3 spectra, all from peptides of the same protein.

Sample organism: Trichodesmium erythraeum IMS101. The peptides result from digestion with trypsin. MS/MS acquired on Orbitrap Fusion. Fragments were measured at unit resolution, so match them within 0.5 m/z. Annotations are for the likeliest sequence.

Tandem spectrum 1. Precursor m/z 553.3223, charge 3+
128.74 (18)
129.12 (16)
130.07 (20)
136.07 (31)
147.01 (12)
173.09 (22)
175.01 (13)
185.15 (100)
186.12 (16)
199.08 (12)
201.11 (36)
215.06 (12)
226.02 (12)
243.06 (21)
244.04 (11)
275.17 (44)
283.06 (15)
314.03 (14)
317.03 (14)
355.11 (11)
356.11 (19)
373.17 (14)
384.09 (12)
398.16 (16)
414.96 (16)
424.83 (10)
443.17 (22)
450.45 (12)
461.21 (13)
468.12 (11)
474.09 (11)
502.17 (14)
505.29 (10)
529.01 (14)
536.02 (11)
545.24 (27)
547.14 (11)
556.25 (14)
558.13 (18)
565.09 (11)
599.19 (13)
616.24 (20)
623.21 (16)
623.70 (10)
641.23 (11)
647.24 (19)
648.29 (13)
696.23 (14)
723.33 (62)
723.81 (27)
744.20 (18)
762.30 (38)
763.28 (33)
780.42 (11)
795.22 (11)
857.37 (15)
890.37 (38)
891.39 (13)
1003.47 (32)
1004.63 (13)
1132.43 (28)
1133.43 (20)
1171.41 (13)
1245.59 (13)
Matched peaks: y(1) at 147.01; y(2) at 275.17; y(4) at 461.21; y(5) at 647.24; y(6) at 762.30; y(7) at 890.37; y(8) at 1003.47; y(8)^2 at 502.17; y(9) at 1132.43; y(10) at 1245.59; y(10)^2 at 623.21; y(12)^2 at 723.33; b(10)^2 at 599.19; y(3)-NH3 at 373.17; y(4)-H2O at 443.17; a(2) at 185.15; y(7) isotope at 891.39; y(8) isotope at 1004.63; y(9) isotope at 1133.43
Peptide call: VISLLEIKDWADKK, 0.99

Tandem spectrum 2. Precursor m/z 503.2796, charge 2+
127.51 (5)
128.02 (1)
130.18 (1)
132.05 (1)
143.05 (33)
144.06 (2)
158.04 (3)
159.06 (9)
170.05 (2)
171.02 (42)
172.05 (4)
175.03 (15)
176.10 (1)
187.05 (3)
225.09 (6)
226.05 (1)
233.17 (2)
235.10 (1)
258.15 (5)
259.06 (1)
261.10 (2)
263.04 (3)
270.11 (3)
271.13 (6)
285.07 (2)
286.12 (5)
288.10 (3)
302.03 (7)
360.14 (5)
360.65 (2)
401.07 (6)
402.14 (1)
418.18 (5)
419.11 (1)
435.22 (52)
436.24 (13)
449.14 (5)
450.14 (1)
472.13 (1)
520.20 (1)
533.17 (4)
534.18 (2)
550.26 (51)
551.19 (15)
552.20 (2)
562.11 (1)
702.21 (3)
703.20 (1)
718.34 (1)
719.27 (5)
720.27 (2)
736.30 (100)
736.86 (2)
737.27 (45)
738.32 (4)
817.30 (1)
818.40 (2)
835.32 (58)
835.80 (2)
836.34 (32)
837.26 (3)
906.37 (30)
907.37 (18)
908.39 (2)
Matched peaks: y(1) at 175.03; y(2) at 288.10; y(3) at 435.22; y(4) at 550.26; y(5) at 736.30; y(6) at 835.32; y(7) at 906.37; b(2) at 171.02; y(1)-NH3 at 158.04; y(2)-NH3 at 271.13; y(4)-NH3 at 533.17; y(5)-NH3 at 719.27; y(6)-NH3 at 818.40; a(2) at 143.05; imm. W at 159.06; y(3) isotope at 436.24; y(4)-NH3 isotope at 534.18; y(4) isotope at 551.19; y(5)-NH3 isotope at 720.27; y(7) isotope at 907.37
Peptide call: VAVWDFLR, 0.99

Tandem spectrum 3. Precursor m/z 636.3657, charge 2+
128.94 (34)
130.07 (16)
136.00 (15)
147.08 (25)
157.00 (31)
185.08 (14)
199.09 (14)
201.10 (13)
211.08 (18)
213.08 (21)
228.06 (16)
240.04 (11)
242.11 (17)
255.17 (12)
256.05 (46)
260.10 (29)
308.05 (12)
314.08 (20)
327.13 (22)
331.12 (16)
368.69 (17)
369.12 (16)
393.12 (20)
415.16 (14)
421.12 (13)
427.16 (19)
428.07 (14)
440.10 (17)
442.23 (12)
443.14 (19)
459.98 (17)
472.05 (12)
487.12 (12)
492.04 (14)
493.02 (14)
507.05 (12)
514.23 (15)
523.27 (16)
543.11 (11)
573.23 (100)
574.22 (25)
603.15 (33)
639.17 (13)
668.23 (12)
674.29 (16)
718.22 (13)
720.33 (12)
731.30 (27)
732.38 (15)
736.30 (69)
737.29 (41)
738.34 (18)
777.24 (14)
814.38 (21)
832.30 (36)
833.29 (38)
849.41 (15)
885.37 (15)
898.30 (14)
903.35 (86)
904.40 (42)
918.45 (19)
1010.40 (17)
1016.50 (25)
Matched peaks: y(1) at 147.08; y(2) at 260.10; y(5) at 573.23; y(6) at 674.29; y(7) at 731.30; y(8) at 832.30; y(9) at 903.35; y(10) at 1016.50; b(2) at 157.00; b(3) at 256.05; b(4) at 369.12; b(5) at 440.10; y(2)-H2O at 242.11; y(8)-H2O at 814.38; y(9)-H2O at 885.37; b(6)-H2O at 523.27; a(2) at 128.94; a(3) at 228.06; y(5) isotope at 574.22; y(7) isotope at 732.38; y(9) isotope at 904.40
Peptide call: GVVIATGTPSELK, 0.99

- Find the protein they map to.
  Daunorubicin resistance ABC transporter ATPase subunit (Tery_4160, Q10X58).

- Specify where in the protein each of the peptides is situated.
  VISLLEIKDWADKK (119-132), VAVWDFLR (172-179), GVVIATGTPSELK (211-223).

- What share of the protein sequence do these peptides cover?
  10% of the sequence (35 out of 339 residues).